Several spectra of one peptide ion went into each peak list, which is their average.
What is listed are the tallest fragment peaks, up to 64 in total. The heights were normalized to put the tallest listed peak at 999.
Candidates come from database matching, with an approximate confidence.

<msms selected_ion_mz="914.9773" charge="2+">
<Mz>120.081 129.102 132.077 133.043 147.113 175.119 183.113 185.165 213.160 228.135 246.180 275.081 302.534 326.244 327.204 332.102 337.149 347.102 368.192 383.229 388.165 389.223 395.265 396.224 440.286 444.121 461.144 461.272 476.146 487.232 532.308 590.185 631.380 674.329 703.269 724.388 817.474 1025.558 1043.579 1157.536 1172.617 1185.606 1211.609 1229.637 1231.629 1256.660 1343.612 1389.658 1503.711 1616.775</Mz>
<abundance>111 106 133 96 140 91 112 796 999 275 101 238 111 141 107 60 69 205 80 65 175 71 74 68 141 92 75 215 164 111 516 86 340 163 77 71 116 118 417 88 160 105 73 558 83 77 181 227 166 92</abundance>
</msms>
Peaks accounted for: y1 at 147.113, y2 at 246.180, y4 at 461.272, y5 at 532.308, y6 at 631.380, y8 at 817.474, y10 at 1043.579, y11 at 1172.617, y12 at 1229.637, y13 at 1389.658, y14 at 1503.711, b2 at 213.160, b3 at 326.244, b4 at 440.286, y1-H2O at 129.102, y10-H2O at 1025.558, a2 at 185.165, internal-LN at 228.135, internal-NC[+57.0215] at 275.081, internal-VLN at 327.204, internal-NC[+57.0215]G at 332.102, internal-C[+57.0215]GE at 347.102, internal-PSVV at 383.229, internal-LNC[+57.0215] at 388.165, internal-NC[+57.0215]GE at 461.144, internal-C[+57.0215]GEE at 476.146, internal-VLNC[+57.0215] at 487.232, immonium C(cam) at 133.043
Match: IVLNC[+57.0215]GEEPSVVANTVK (confident)
Modifications: carbamidomethylation on C5
Elemental formula: C78H133N21O27S
Source protein: Chaperonin GroEL (groEL, P0A6F5)
Residues: 454-470
Species: Escherichia coli
Order taken from the database: I1-V2, E8-P9, S10-V11, N14-T15

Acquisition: Taxonomy: Escherichia coli. For these spectra the fragmentation method was HCD.